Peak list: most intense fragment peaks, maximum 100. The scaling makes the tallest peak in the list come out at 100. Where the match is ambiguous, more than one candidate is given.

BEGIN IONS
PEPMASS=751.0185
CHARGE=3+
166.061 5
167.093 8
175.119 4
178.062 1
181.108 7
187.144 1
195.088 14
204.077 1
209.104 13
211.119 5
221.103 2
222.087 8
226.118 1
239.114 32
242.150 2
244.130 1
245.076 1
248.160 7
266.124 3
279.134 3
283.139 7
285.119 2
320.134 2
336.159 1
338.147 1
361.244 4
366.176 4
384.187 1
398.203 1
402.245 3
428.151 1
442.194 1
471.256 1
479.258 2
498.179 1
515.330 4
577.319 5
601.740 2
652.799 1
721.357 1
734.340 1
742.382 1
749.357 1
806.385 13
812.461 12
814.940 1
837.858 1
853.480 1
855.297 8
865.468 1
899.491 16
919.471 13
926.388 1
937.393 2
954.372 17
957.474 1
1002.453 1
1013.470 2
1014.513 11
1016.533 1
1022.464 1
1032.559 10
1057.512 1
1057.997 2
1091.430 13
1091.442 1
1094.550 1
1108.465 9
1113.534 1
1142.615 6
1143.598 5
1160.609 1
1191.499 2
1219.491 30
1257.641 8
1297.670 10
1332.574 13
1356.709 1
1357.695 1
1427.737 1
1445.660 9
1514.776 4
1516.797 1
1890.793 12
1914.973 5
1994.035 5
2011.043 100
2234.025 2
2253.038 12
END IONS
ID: HAEC[+57.0215]ENNVHQLLGGDTDLTK, confident
Chemical formula: C92H147N29O35S | Calculated monoisotopic mass: 2250.0335 Da | Mass error: +0.1 ppm | Cleavages seen: 14 of 19 | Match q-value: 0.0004 | Species: Nematostella vectensis | Measured neutral mass: 2250.034 Da
Fragment ions:
- 181.108: a2
- 209.104: b2
- 248.160: y2
- 320.134: b3-H2O
- 338.147: b3
- 361.244: y3
- 366.176: y7-H2O++
- 428.151: b7++
- 498.179: b4
- 577.319: y5
- 601.740: b10-NH3++
- 749.357: y7
- 806.385: y8
- 837.858: b15++
- 855.297: b7
- 919.471: y9
- 937.393: b17-NH3++
- 954.372: b8
- 1002.453: b18++
- 1013.470: y18-NH3++
- 1032.559: y10
- 1057.512: y19++
- 1091.430: b9
- 1142.615: y11-H2O
- 1143.598: y11-NH3
- 1160.609: y11
- 1191.499: a10
- 1219.491: b10
- 1297.670: y12
- 1332.574: b11
- 1445.660: b12
- 1890.793: b17

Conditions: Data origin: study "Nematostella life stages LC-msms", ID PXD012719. The sample material stems from Nematostella vectensis. The enzyme used for digestion was trypsin. Spectra from Q Exactive. The software merged each recognised isotope cluster into one peak at charge 1.